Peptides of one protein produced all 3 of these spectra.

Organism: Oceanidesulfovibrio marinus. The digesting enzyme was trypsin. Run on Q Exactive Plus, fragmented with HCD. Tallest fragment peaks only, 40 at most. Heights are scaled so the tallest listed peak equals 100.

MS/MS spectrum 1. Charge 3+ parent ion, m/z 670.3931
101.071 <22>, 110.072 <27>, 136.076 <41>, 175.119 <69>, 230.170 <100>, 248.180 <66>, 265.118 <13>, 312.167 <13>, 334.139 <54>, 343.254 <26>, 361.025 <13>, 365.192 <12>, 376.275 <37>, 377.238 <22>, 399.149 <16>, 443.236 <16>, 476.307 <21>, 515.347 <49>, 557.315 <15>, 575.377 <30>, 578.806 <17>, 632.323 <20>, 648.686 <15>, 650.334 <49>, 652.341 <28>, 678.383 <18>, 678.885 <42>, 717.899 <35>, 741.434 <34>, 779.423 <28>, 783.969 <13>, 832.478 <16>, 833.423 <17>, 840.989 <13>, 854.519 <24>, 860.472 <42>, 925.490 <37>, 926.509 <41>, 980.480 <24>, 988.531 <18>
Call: [TMT6plex]-FVVPK[TMT6plex]PPDVENPGR (very strong)
Annotation:
y1	175.12
y4	443.24
y9	980.48
y11++	717.90
b1	377.24
b2	476.31
b3	575.38
b5++	515.35
b10++	783.97
b11++	840.99
y3-NH3	312.17
b11-NH3++	832.48
tag ion	230.17

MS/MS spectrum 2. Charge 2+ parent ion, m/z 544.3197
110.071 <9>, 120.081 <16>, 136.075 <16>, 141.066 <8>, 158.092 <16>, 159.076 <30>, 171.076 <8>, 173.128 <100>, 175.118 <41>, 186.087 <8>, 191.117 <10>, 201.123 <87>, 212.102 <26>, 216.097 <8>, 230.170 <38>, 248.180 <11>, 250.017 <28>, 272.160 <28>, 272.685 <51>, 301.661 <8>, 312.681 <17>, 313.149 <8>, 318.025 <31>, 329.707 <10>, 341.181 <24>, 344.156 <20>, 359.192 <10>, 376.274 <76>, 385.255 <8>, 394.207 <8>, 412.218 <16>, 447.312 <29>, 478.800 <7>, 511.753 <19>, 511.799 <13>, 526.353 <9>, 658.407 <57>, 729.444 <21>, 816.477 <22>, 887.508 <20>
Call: TVASANPAK[TMT6plex] (very strong)
Annotation:
y1	376.27
y2	447.31
y4	658.41
y4++	329.71
y5	729.44
y6	816.48
y7	887.51
b2	201.12
b3	272.16
b4	359.19
y3-H2O	526.35
b4-H2O	341.18
b5-H2O	412.22
a2	173.13
int(AS-H2O)	141.07
int(AN-CO)	158.09
int(AS)	159.08
int(AN)	186.09
int(NP)	212.10
int(ASAN)	344.16
tag ion	230.17

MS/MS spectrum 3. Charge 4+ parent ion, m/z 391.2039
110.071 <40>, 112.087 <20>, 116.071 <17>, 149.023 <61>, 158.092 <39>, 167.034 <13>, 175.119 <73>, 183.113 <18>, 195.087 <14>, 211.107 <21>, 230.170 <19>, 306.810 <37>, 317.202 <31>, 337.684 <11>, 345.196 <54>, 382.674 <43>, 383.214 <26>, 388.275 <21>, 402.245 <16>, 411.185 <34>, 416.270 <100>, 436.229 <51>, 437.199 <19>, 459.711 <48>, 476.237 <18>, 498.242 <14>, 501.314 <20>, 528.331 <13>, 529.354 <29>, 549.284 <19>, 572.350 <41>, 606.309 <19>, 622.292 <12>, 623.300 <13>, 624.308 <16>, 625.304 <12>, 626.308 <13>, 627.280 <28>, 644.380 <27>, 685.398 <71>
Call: [TMT6plex]-SVLDPGHEDHAR (very strong)
Annotation:
y1	175.12
y3	383.21
y4	498.24
y5	627.28
y6++	382.67
y7++	411.19
y8++	459.71
y8+++	306.81
y11++	623.30
b1	317.20
b2	416.27
b3	529.35
b4	644.38
y1-NH3	158.09
a2	388.28
int(GH)	195.09
immonium H	110.07
immonium R-NH3	112.09
tag ion	230.17

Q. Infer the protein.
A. Universal stress protein (DQK91_17600, A0A6P1ZC84).

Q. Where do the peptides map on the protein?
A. FVVPKPPDVENPGR (41-54), SVLDPGHEDHAR (187-198), TVASANPAK (224-232).

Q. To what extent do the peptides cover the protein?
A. Coverage 12% (35/280 residues).